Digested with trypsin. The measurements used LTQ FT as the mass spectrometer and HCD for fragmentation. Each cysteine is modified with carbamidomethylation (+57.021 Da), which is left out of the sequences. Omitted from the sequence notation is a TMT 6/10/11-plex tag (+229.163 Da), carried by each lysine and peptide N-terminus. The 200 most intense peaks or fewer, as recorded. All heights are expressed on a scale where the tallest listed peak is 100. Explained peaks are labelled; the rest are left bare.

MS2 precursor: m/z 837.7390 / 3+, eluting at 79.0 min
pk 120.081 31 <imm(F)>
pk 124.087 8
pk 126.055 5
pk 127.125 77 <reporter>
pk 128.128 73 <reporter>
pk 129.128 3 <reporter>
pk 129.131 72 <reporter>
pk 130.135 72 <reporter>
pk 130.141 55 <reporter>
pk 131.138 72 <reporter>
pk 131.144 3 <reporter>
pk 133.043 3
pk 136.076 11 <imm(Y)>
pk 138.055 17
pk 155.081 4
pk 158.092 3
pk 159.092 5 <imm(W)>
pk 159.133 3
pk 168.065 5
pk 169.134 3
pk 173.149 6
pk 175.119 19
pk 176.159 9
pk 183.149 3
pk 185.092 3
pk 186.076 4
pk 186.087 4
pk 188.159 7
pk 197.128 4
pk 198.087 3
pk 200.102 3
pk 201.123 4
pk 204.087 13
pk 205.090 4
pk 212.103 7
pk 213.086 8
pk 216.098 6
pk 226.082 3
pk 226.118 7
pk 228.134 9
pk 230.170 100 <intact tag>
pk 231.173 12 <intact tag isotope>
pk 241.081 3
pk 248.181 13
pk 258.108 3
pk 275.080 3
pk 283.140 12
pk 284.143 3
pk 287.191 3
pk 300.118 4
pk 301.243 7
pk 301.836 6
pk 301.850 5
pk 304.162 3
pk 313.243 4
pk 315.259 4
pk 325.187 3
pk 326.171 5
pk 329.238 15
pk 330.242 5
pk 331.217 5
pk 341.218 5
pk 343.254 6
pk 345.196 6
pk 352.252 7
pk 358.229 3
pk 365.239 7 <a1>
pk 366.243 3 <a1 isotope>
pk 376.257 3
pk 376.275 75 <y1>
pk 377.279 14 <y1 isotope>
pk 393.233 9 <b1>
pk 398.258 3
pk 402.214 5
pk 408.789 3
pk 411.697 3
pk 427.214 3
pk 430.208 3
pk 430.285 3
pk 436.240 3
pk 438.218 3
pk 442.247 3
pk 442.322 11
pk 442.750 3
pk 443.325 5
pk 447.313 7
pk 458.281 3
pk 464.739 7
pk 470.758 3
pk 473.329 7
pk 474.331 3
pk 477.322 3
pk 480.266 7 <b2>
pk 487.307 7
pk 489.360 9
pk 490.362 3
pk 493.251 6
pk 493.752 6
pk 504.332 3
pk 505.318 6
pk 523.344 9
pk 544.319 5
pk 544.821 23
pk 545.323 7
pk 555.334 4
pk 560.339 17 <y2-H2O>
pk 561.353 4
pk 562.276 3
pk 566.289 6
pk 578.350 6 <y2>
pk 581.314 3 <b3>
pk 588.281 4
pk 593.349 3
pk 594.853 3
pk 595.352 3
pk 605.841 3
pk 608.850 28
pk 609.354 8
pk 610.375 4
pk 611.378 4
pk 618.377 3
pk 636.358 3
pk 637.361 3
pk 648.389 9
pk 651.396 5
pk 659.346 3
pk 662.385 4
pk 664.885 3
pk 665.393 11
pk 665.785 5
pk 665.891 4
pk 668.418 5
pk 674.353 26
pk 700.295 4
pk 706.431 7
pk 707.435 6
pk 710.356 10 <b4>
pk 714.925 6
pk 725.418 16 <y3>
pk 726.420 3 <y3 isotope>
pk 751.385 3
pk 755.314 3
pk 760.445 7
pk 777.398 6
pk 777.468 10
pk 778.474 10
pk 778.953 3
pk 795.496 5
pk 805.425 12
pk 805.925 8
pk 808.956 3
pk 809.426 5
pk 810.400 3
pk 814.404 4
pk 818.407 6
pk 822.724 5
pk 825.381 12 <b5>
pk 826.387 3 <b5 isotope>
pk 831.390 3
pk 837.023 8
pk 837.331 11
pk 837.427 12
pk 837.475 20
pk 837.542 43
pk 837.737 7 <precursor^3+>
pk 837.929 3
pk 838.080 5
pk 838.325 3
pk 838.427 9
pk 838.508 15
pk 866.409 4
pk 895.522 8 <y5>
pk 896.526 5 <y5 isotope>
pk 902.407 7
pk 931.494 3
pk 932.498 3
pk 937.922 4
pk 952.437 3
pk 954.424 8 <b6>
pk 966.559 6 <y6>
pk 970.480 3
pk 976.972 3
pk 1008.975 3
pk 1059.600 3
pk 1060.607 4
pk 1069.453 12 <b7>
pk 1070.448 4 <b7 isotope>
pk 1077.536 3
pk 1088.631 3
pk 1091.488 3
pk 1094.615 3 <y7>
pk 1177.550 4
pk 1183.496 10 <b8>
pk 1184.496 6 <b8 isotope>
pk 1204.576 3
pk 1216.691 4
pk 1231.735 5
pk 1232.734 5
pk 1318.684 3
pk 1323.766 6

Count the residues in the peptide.
A total of 17 residues.

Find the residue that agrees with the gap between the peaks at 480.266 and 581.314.
The gap is 101.048, which matches threonine (T), residue mass 101.048.

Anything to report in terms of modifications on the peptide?
Yes. On the peptide: oxidation on W16.

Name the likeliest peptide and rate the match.
YSTEDEDNFSQAGIFW(ox)K - 90%

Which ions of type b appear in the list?
b1, b2, b3, b4, b5, b6, b7 and b8.